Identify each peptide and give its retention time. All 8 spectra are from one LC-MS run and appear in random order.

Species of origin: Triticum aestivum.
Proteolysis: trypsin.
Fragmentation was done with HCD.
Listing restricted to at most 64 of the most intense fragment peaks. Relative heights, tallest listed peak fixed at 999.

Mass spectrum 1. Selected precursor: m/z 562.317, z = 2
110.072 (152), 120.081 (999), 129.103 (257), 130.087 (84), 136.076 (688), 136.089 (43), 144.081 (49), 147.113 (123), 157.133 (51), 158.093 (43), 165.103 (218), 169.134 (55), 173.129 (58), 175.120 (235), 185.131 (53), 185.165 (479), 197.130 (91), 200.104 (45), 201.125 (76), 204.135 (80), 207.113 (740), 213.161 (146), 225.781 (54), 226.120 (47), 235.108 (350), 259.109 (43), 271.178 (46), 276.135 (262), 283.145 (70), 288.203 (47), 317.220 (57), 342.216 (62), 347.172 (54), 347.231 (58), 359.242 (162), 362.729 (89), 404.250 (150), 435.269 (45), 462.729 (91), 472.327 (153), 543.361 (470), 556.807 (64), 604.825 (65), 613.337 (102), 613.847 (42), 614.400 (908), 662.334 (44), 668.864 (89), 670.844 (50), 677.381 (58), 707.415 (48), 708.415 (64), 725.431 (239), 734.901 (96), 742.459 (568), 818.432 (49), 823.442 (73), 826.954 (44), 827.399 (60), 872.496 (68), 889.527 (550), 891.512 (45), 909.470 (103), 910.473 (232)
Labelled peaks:
| m/z | ion |
|---|---|
| 175.120 | y1 |
| 288.203 | y2 |
| 359.242 | y3 |
| 472.327 | y4 |
| 543.361 | y5 |
| 614.400 | y6 |
| 742.459 | y7 |
| 889.527 | y8 |
| 235.108 | b2 |
| 158.093 | y1-NH3 |
| 271.178 | y2-NH3 |
| 342.216 | y3-NH3 |
| 725.431 | y7-NH3 |
| 872.496 | y8-NH3 |
| 207.113 | a2 |
| 200.104 | QA internal |
| 276.135 | FQ internal |
| 347.172 | FQA internal |
| 120.081 | Imm-F |
| 136.076 | Imm-Y |
Top candidate: AYFQAAIALR
Confidence: 0.99
RT: 44.5 min

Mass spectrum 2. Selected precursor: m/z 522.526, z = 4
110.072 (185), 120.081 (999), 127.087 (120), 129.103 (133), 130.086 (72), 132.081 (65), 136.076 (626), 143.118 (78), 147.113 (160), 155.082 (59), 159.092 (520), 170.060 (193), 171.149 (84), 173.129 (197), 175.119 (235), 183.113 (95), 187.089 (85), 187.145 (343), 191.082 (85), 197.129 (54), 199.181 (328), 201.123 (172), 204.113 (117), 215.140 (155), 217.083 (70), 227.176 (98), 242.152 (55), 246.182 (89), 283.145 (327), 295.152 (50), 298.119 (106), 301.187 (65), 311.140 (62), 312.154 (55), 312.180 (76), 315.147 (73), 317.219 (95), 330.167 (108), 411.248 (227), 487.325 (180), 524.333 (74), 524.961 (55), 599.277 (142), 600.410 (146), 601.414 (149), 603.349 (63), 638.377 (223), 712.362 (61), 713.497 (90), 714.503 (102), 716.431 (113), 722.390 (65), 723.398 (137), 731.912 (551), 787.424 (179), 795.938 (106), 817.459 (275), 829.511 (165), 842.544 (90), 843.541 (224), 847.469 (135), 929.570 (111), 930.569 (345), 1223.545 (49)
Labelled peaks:
| m/z | ion |
|---|---|
| 175.119 | y1 |
| 312.180 | y2 |
| 411.248 | y3 |
| 524.333 | y4 |
| 638.377 | y5 |
| 731.912 | y12²⁺ |
| 795.938 | y13²⁺ |
| 311.140 | b2 |
| 1223.545 | b9 |
| 295.152 | y2-NH3 |
| 723.398 | y12-NH3²⁺ |
| 787.424 | y13-NH3²⁺ |
| 283.145 | a2 |
| 199.181 | II-CO internal |
| 227.176 | II internal |
| 315.147 | WQ internal |
| 599.277 | PTRED internal |
| 712.362 | PTREDI internal |
| 110.072 | Imm-H |
| 120.081 | Imm-F |
| 136.076 | Imm-Y |
| 159.092 | Imm-W |
Top candidate: FYWQPTREDIINIVHR
Confidence: 0.99
Likely co-fragmented peptide: LSELLGIAVK (2+), giving y1 147.113, b2 201.123, y2 246.182, y3 317.219, b3 330.167, y5 487.325, y6 600.410, y7 713.497, y9 929.570
RT: 48.5 min

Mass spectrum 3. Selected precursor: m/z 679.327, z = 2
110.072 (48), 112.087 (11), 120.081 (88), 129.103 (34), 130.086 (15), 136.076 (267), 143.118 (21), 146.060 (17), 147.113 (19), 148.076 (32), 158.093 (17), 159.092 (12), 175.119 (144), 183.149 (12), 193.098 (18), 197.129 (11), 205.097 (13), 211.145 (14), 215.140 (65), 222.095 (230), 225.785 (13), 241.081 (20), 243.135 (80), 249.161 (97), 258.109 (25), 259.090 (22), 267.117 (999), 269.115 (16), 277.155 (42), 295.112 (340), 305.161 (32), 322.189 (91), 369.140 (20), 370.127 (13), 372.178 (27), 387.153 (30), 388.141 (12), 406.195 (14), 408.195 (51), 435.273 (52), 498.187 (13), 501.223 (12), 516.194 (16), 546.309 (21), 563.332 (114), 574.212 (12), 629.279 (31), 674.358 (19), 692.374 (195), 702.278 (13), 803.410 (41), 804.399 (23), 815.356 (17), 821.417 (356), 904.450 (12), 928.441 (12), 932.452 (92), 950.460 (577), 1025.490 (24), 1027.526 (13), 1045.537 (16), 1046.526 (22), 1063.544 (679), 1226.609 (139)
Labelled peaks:
| m/z | ion |
|---|---|
| 175.119 | y1 |
| 322.189 | y2 |
| 435.273 | y3 |
| 563.332 | y4 |
| 692.374 | y5 |
| 821.417 | y6 |
| 950.460 | y7 |
| 1063.544 | y8 |
| 1226.609 | y9 |
| 295.112 | b2 |
| 408.195 | b3 |
| 158.093 | y1-NH3 |
| 305.161 | y2-NH3 |
| 546.309 | y4-NH3 |
| 674.358 | y5-H2O |
| 803.410 | y6-H2O |
| 932.452 | y7-H2O |
| 1045.537 | y8-H2O |
| 1046.526 | y8-NH3 |
| 267.117 | a2 |
| 215.140 | LE-CO internal |
| 243.135 | LE internal |
| 249.161 | YL-CO internal |
| 258.109 | EQ internal |
| 277.155 | YL internal |
| 369.140 | EEQ-H2O internal |
| 372.178 | LEE internal |
| 387.153 | EEQ internal |
| 501.223 | LEEE internal |
| 516.194 | EEEQ internal |
| 112.087 | Imm-R-NH3 |
| 120.081 | Imm-F |
| 136.076 | Imm-Y |
Top candidate: MYLEEEQIFR
Confidence: 0.99
RT: 47.3 min

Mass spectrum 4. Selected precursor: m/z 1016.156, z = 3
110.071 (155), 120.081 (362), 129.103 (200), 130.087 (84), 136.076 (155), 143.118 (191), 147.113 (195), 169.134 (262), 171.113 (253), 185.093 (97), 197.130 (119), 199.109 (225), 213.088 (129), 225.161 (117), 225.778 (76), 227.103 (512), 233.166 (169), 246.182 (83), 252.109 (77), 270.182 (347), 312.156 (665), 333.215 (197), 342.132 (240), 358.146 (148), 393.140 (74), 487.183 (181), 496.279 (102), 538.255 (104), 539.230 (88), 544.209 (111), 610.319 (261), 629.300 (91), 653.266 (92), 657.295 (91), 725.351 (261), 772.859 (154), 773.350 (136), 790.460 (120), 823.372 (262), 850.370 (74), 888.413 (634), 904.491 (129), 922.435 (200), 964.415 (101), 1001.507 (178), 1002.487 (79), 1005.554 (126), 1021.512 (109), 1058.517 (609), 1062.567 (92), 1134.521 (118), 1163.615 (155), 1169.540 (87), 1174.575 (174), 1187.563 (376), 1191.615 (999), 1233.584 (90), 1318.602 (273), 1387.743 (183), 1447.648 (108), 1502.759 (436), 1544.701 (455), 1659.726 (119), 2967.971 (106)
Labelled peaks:
| m/z | ion |
|---|---|
| 147.113 | y1 |
| 246.182 | y2 |
| 333.215 | y3 |
| 496.279 | y4 |
| 610.319 | y5 |
| 725.351 | y6 |
| 888.413 | y7 |
| 1001.507 | y8 |
| 1058.517 | y9 |
| 1187.563 | y10 |
| 1318.602 | y11 |
| 1447.648 | y12 |
| 1544.701 | y13 |
| 772.859 | y13²⁺ |
| 1659.726 | y14 |
| 171.113 | b2 |
| 270.182 | b3 |
| 790.460 | b8 |
| 1005.554 | b10 |
| 1062.567 | b11 |
| 1191.615 | b12 |
| 1387.743 | b14 |
| 1502.759 | b15 |
| 129.103 | y1-H2O |
| 130.087 | y1-NH3 |
| 1169.540 | y10-H2O |
| 143.118 | a2 |
| 1163.615 | a12 |
| 169.134 | PV-CO internal |
| 185.093 | DP-CO internal |
| 197.130 | PV internal |
| 199.109 | EP-CO internal |
| 213.088 | DP internal |
| 227.103 | EP internal |
| 252.109 | NH internal |
| 312.156 | PVD internal |
| 342.132 | DPE internal |
| 358.146 | PEM internal |
| 393.140 | YDN internal |
| 538.255 | PVDPE internal |
| 544.209 | PEMEG internal |
| 657.295 | PEMEGI internal |
| 110.071 | Imm-H |
| 136.076 | Imm-Y |
Top candidate: GLVVGLNHNTGEPVDPEMEGIYDNYSVK
Confidence: 0.99
RT: 51.5 min

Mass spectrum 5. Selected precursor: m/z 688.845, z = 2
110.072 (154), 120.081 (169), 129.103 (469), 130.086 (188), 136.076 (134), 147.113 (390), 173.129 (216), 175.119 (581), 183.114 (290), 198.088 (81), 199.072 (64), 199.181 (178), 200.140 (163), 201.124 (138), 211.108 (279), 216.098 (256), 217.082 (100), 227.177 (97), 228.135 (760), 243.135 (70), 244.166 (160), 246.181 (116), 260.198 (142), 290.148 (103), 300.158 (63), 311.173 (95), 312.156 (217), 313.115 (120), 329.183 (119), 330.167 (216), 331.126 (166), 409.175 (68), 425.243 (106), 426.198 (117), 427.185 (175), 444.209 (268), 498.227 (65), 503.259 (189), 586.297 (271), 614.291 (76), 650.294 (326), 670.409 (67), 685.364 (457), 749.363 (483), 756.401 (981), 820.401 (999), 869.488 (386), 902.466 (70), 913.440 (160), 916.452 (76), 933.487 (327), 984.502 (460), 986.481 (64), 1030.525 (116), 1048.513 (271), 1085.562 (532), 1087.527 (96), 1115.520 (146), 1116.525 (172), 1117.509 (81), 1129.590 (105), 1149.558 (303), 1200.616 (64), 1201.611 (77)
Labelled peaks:
| m/z | ion |
|---|---|
| 175.119 | y1 |
| 290.148 | y2 |
| 503.259 | y4 |
| 650.294 | y5 |
| 749.363 | y6 |
| 820.401 | y7 |
| 933.487 | y8 |
| 1048.513 | y9 |
| 1149.558 | y10 |
| 228.135 | b2 |
| 329.183 | b3 |
| 444.209 | b4 |
| 586.297 | y5-CH4SO |
| 685.364 | y6-CH4SO |
| 756.401 | y7-CH4SO |
| 869.488 | y8-CH4SO |
| 916.452 | y8-NH3 |
| 1085.562 | y10-CH4SO |
| 211.108 | b2-NH3 |
| 311.173 | b3-H2O |
| 312.156 | b3-NH3 |
| 426.198 | b4-H2O |
| 427.185 | b4-NH3 |
| 200.140 | a2 |
| 198.088 | NT-H2O internal |
| 199.072 | TD-H2O internal |
| 216.098 | NT internal |
| 217.082 | TD internal |
| 300.158 | DIA internal |
| 313.115 | NTD-H2O internal |
| 330.167 | TDI internal |
| 331.126 | NTD internal |
Top candidate: LNTDIAVM[+15.9949]NVDR
Confidence: 0.99
RT: 33.0 min

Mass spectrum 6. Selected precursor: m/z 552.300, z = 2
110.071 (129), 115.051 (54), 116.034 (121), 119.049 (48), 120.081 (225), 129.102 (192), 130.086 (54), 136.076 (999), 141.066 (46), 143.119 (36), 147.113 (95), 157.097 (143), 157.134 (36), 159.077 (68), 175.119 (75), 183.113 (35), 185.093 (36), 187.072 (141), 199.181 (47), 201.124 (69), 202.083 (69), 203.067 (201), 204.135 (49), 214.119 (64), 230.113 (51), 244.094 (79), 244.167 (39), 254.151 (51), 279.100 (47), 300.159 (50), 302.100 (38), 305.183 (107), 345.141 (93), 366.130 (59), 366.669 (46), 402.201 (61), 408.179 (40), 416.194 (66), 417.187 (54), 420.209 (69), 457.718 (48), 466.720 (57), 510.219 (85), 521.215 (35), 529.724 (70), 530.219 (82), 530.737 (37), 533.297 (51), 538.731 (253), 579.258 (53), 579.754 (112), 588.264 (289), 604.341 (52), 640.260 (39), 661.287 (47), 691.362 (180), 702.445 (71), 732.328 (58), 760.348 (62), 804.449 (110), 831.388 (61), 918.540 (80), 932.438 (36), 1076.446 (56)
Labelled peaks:
| m/z | ion |
|---|---|
| 147.113 | y1 |
| 204.135 | y2 |
| 305.183 | y3 |
| 420.209 | y4 |
| 533.297 | y5 |
| 691.362 | y7 |
| 804.449 | y8 |
| 187.072 | b2 |
| 300.159 | b3 |
| 129.102 | y1-H2O |
| 130.086 | y1-NH3 |
| 402.201 | y4-H2O |
| 159.077 | a2 |
Top candidate: EGILSAIDTGK
Confidence: 0.99
RT: 41.9 min

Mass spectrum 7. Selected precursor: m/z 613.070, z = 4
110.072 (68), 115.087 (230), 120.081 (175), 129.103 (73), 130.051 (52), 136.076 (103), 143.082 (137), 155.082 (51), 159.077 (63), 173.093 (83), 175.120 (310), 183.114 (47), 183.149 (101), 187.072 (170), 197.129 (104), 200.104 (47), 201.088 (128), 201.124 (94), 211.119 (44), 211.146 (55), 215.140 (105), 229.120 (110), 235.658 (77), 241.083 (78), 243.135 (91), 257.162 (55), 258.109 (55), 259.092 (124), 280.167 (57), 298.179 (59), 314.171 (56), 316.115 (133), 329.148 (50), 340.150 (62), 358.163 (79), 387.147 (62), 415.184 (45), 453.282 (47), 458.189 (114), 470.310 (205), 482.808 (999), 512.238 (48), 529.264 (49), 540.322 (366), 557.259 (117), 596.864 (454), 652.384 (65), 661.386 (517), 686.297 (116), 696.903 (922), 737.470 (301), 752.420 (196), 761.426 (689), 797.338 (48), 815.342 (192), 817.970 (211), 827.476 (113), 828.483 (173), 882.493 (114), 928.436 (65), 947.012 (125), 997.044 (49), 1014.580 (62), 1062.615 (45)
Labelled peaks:
| m/z | ion |
|---|---|
| 175.120 | y1 |
| 470.310 | y4 |
| 235.658 | y4²⁺ |
| 737.470 | y7 |
| 482.808 | y9²⁺ |
| 540.322 | y10²⁺ |
| 596.864 | y11²⁺ |
| 661.386 | y12²⁺ |
| 696.903 | y13²⁺ |
| 761.426 | y14²⁺ |
| 817.970 | y15²⁺ |
| 882.493 | y16²⁺ |
| 947.012 | y17²⁺ |
| 143.082 | b2 |
| 200.104 | b3 |
| 329.148 | b4 |
| 458.189 | b5 |
| 557.259 | b6 |
| 686.297 | b7 |
| 815.342 | b8 |
| 928.436 | b9 |
| 257.162 | y2-NH3 |
| 453.282 | y4-NH3 |
| 1062.615 | y10-NH3 |
| 652.384 | y12-H2O²⁺ |
| 752.420 | y14-H2O²⁺ |
| 797.338 | b8-H2O |
| 115.087 | a2 |
| 529.264 | a6 |
| 159.077 | GE-CO internal |
| 173.093 | EA-CO internal |
| 187.072 | GE internal |
| 197.129 | VP internal |
| 201.088 | EA internal |
| 201.124 | EV-CO internal |
| 215.140 | EL-CO internal |
| 229.120 | EV internal |
| 241.083 | EE-H2O internal |
| 243.135 | EL internal |
| 258.109 | AGE internal |
| 259.092 | EE internal |
| 314.171 | LEA internal |
| 316.115 | GEE internal |
| 340.150 | EEV-H2O internal |
| 358.163 | EEV internal |
| 415.184 | GEEV internal |
Top candidate: AAGEEVEELEAEIDARPAVPVVR
Confidence: 0.99
RT: 53.9 min

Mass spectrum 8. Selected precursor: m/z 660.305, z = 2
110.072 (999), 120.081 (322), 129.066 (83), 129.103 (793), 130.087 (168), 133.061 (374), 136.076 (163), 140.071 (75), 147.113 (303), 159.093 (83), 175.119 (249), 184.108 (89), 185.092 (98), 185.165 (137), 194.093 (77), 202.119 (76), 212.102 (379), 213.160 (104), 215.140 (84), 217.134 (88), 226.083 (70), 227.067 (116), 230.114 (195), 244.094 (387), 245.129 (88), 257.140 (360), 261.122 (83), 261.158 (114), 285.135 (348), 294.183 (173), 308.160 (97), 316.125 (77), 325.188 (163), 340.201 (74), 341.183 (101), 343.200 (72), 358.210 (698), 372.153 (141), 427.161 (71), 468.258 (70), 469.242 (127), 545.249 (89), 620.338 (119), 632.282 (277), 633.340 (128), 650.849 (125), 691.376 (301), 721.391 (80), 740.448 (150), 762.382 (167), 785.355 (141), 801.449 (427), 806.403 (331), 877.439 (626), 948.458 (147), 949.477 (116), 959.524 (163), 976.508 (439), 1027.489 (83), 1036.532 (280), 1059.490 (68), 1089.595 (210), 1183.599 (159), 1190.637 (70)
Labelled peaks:
| m/z | ion |
|---|---|
| 147.113 | y1 |
| 261.158 | y2 |
| 358.210 | y3 |
| 633.340 | y5 |
| 762.382 | y6 |
| 948.458 | y7 |
| 244.094 | b2 |
| 372.153 | b3 |
| 129.103 | y1-H2O |
| 130.087 | y1-NH3 |
| 340.201 | y3-H2O |
| 341.183 | y3-NH3 |
| 468.258 | y4-H2O |
| 469.242 | y4-NH3 |
| 1059.490 | y8-NH3 |
| 226.083 | b2-H2O |
| 227.067 | b2-NH3 |
| 120.081 | Imm-F |
| 159.093 | Imm-W |
Top candidate: DQQWEFQPNK
Confidence: 0.99
Likely co-fragmented peptide: QTIVADASSALSR (2+), giving y1 175.119, b2 230.114, b3 343.200, y6 620.338, y7 691.376, y8 806.403, y9 877.439, y10 976.508, y11 1089.595, y12 1190.637
RT: 35.7 min